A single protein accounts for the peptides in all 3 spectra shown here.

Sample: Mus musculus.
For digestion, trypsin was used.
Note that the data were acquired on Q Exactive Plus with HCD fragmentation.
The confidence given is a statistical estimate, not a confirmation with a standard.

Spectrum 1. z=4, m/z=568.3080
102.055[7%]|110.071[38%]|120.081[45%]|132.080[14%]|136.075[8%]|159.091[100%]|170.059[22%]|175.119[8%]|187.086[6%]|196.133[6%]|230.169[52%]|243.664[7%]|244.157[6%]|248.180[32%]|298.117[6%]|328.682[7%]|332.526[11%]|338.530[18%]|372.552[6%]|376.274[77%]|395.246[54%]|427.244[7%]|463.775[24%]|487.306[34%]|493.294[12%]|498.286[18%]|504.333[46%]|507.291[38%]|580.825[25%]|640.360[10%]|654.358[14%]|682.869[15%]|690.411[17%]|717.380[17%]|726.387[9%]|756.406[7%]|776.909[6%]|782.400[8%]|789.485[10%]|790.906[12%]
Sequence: (tmt)-SK(tmt)DHSFFGSEWQK(tmt)
Confidence in the match: 99%
Assigned peaks: 376.274 [y1], 504.333 [y2], 690.411 [y3], 789.485 [b3], 395.246 [b3^2], 463.775 [b4^2], 507.291 [b5^2], 338.530 [b5^3], 580.825 [b6^2], 654.358 [b7^2], 682.869 [b8^2], 726.387 [b9^2], 790.906 [b10^2], 487.306 [y2-NH3], 244.157 [y2-NH3^2], 498.286 [b5-H2O^2], 717.380 [b9-H2O^2], 782.400 [b10-NH3^2], 102.055 [imm E], 110.071 [imm H], 120.081 [imm F], 159.091 [imm W], 230.169 [whole tag]

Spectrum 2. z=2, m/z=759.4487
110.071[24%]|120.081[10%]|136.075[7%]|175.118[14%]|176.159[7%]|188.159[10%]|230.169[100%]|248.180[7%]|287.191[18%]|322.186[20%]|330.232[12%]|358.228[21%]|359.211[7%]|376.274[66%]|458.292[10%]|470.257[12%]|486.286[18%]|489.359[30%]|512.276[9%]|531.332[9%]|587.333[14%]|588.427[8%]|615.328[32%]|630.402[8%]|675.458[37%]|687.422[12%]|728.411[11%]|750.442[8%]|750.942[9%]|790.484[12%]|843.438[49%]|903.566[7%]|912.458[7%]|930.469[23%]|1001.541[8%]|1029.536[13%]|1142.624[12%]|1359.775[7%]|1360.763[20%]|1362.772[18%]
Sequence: (tmt)-GAQELDSVIK(tmt)
Confidence in the match: 99%
Assigned peaks: 376.274 [y1], 489.359 [y2], 588.427 [y3], 675.458 [y4], 790.484 [y5], 903.566 [y6], 287.191 [b1], 358.228 [b2], 486.286 [b3], 615.328 [b4], 728.411 [b5], 843.438 [b6], 930.469 [b7], 1029.536 [b8], 1142.624 [b9], 912.458 [b7-H2O], 330.232 [a2], 458.292 [a3], 587.333 [a4], 1001.541 [a8], 750.442 [parent-H2O^2], 750.942 [parent-NH3^2], 230.169 [whole tag]

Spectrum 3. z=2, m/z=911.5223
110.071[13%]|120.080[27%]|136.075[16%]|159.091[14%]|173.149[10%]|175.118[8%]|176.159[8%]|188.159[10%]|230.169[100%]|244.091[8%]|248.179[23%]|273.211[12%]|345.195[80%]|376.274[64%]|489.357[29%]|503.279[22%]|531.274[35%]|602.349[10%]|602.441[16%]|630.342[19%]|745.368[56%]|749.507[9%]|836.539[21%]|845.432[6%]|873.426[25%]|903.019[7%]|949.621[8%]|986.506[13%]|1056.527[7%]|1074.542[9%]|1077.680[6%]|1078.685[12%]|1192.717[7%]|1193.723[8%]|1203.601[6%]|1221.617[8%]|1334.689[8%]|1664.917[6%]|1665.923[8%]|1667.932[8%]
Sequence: (tmt)-DWVDQISFLLK(tmt)
Confidence in the match: 99%
Assigned peaks: 376.274 [y1], 489.357 [y2], 602.441 [y3], 749.507 [y4], 836.539 [y5], 949.621 [y6], 1077.680 [y7], 1192.717 [y8], 345.195 [b1], 531.274 [b2], 630.342 [b3], 745.368 [b4], 873.426 [b5], 986.506 [b6], 503.279 [a2], 602.349 [a3], 845.432 [a5], 903.019 [parent-NH3^2], 244.091 [internal-DQ], 120.080 [imm F], 159.091 [imm W], 230.169 [whole tag], 1193.723 [y8 iso1]

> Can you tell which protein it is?
Src kinase-associated phosphoprotein 1 (Skap1, Q3UUV5).

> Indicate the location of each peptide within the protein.
GAQELDSVIK (101-110), SKDHSFFGSEWQK (118-130), DWVDQISFLLK (200-210).

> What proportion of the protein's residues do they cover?
10% of the protein: 34 of 355 residues.